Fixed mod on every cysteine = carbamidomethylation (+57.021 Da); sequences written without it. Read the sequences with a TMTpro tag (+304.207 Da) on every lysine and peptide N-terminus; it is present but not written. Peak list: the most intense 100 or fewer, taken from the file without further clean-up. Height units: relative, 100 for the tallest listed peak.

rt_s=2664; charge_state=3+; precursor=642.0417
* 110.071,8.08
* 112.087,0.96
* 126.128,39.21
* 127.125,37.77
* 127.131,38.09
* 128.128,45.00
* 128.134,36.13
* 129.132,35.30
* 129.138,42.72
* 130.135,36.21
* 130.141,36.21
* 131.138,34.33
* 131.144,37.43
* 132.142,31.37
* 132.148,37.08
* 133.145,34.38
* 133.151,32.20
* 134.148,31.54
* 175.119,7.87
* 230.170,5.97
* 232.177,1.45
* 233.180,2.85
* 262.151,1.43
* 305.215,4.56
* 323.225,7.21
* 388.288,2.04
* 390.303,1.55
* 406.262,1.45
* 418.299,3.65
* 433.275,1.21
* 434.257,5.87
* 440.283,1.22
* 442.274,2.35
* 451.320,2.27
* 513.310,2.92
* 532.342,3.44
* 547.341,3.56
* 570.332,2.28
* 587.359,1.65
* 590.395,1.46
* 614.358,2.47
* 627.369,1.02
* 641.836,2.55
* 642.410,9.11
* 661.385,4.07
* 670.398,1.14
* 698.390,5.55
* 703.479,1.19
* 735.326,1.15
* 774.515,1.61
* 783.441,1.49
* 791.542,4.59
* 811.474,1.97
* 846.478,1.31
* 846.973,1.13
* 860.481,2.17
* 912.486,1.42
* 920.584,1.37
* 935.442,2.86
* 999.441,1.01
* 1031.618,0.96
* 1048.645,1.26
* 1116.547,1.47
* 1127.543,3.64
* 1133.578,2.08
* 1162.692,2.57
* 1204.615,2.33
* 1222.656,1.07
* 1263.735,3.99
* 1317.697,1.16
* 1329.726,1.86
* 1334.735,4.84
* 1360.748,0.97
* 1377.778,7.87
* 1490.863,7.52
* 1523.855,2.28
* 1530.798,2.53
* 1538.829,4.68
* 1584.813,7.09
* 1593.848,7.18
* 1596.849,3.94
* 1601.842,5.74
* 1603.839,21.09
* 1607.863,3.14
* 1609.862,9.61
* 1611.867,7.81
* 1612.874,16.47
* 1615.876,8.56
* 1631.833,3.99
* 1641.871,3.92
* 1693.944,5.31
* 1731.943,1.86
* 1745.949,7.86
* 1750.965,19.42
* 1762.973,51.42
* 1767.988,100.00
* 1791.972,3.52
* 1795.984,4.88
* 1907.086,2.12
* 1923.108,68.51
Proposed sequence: EINTNQEALKR - very likely
Modifications: only the fixed ones; Elemental formula: C70[13C]14H144N20[15N]4O26; Monoisotopic mass: 1923.1035 Da; Share of listed intensity explained: 58%; Cleavages seen: 10 of 10; Stretches of unproven order: none
Marked peaks:
112.087	immonium R-NH3
126.128	reporter ion
127.125	reporter ion
127.131	reporter ion
128.128	reporter ion
128.134	reporter ion
129.132	reporter ion
129.138	reporter ion
130.135	reporter ion
130.141	reporter ion
131.138	reporter ion
131.144	reporter ion
132.142	reporter ion
132.148	reporter ion
133.145	reporter ion
133.151	reporter ion
134.148	reporter ion
175.119	y1
305.215	cleaved tag
406.262	a1
434.257	b1
547.341	b2
590.395	y2-NH3
661.385	b3
703.479	y3-NH3
774.515	y4-NH3
791.542	y4
920.584	y5
1031.618	y6-NH3
1048.645	y6
1116.547	b7-NH3
1133.578	b7
1162.692	y7
1204.615	b8
1263.735	y8
1317.697	b9
1360.748	y9-NH3
1377.778	y9
1490.863	y10

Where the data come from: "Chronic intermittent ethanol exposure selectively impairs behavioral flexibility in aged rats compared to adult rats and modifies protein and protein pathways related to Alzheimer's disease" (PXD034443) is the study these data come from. The sample was sourced from Rattus norvegicus. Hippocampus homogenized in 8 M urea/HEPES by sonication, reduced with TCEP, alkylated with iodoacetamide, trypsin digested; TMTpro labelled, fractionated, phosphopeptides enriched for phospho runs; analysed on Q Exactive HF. Experimental condition: material: hippocampus; time: young adult (8 weeks old at start); tmt mix: ethanol gavage and water gavage rats; fraction: 3. Protease used: trypsin. Data acquired on Q Exactive HF.